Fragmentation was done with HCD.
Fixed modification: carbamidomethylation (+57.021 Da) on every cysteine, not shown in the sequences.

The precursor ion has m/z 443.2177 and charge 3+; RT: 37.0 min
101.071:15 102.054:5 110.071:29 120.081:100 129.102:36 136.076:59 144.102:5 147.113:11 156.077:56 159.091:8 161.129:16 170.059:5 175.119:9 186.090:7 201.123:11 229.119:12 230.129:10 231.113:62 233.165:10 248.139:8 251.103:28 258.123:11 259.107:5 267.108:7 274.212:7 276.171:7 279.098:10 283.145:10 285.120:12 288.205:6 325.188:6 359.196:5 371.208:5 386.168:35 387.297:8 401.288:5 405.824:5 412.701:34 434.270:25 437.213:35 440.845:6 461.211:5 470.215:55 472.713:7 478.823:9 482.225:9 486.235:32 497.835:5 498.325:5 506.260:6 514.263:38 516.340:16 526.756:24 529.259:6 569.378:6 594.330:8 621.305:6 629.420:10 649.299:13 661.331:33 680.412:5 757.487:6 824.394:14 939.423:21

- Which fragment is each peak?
  101.071 [a1+]; 102.054 [E immonium]; 110.071 [H immonium]; 120.081 [F immonium]; 136.076 [Y immonium]; 156.077 [y1+]; 201.123 [internal-LD-CO]; 229.119 [internal-LD]; 248.139 [a2+]; 251.103 [internal-DY-CO]; 258.123 [b2-H2O+]; 259.107 [b2-NH3+]; 267.108 [y2-H2O+]; 276.171 [internal-FK]; 279.098 [internal-DY]; 285.120 [y2+]; 371.208 [b3-H2O+]; 386.168 [y3+]; 412.701 [y6++]; 437.213 [prec-H2O+++]; 461.211 [y7-H2O++]; 470.215 [y7++]; 486.235 [b4-H2O+]; 506.260 [internal-FKTE]; 514.263 [y4+]; 526.756 [y8++]; 649.299 [b5-H2O+]; 661.331 [y5+]; 824.394 [y6+]; 939.423 [y7+]

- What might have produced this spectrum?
  QFLDYFKTEH
Conf.: 0.99

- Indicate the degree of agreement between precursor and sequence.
  The deviation from the calculated m/z of 443.2154 is +5.1 ppm.